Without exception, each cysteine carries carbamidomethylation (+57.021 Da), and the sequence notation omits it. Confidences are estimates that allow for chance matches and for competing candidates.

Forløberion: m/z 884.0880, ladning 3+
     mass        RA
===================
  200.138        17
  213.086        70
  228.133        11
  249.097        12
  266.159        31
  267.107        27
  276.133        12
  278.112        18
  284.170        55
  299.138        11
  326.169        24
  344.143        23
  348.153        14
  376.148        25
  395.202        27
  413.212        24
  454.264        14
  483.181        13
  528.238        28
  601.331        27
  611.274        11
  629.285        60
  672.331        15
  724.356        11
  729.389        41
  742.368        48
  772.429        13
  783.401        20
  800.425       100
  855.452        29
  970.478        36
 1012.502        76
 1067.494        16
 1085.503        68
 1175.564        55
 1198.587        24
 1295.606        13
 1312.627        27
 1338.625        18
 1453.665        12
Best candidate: KPDLFQAPDYYNLDDLLTDEHK (confident)
Modifications: none | Elemental formula: C120H176N28O40 | Precursor mass error: -6.7 ppm | Intensity explained: 97% | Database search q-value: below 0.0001 | Source protein: glutaryl-CoA dehydrogenase (ETF) (Fjoh_1290, A5FKE5) | Protein positions: 2-23 | Taxon: Flavobacterium johnsoniae
Identified fragments: NL-28 internal 200.138 | PD internal 213.086 | NL internal 228.133 | EH-18 internal 249.097 | y2-18 266.159 | EH internal 267.107 | FQ internal 276.133 | YN internal 278.112 | y2 284.170 | PDL internal 326.169 | LDD internal 344.143 | PDY internal 376.148 | y3-18 395.202 | y3 413.212 | b4 454.264 | TDEH internal 483.181 | y4 528.238 | b5 601.331 | y5-18 611.274 | y5 629.285 | PDLFQA internal 672.331 | y6-18 724.356 | b6 729.389 | y6 742.368 | a7 772.429 | b7-17 783.401 | b7 800.425 | y7 855.452 | y8 970.478 | b9 1012.502 | y9-18 1067.494 | y9 1085.503 | b10 1175.564 | y10 1198.587 | y11-17 1295.606 | y11 1312.627 | b11 1338.625

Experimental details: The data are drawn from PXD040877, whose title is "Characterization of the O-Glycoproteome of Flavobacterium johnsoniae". Organism(s): Flavobacterium johnsoniae UW101. Sample details: strain: UW101; material: soluble fraction; extract: SDS-PAGE gel bands, trypsin digest. The peptides come from proteins digested with trypsin. Analysis was carried out on Orbitrap Fusion Lumos.